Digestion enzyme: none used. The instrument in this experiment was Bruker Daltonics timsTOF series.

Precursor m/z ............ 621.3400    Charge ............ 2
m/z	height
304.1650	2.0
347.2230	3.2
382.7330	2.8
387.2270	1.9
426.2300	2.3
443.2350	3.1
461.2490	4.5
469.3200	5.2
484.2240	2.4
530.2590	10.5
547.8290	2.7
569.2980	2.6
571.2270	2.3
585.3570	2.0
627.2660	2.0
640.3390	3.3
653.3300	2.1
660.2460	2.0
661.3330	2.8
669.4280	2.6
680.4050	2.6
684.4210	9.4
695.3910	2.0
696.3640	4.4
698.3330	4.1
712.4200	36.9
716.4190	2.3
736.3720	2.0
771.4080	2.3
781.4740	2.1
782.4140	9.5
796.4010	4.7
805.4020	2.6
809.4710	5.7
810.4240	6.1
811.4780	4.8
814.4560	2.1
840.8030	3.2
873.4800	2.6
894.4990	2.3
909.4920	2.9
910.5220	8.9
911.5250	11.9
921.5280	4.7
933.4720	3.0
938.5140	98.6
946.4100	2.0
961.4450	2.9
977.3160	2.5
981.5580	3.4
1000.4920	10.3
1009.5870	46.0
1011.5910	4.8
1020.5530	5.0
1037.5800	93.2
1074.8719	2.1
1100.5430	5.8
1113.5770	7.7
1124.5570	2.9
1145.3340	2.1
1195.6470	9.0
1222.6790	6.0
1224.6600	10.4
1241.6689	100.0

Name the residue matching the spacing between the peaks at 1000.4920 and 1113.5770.
gap=113.0850; residue=leucine or isoleucine (L/I); residue mass=113.0841

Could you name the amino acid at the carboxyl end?
Tryptophan, written W.

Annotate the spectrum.
mz,ion
304.17,y2 +VW
530.26,y4 +PE
1000.49,y8
1113.58,y9 +L
469.32,b4
712.42,b6 +GW
809.47,b7 +P
938.51,b8 +E
1037.58,b9 +V
695.39,b6-NH3
461.25,b8-NH3++
1020.55,b9-NH3
684.42,a6
781.47,a7
910.52,a8
1009.59,a9
1241.67,parent

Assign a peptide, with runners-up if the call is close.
{"KLARGWPEVW": "99%"}

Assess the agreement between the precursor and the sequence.
The calculated m/z equals 621.3431; accordingly, the error equals -5.0 ppm.

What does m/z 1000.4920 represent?
At m/z 1000.4920 the ion is y8, which denotes the last 8 residues (ARGWPEVW), charge 1+.

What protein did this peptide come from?
Transport and Golgi organization protein 1 homolog (MIA3, Q5JRA6), residues 77 to 86.

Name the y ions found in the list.
y2, y4, y8 and y9.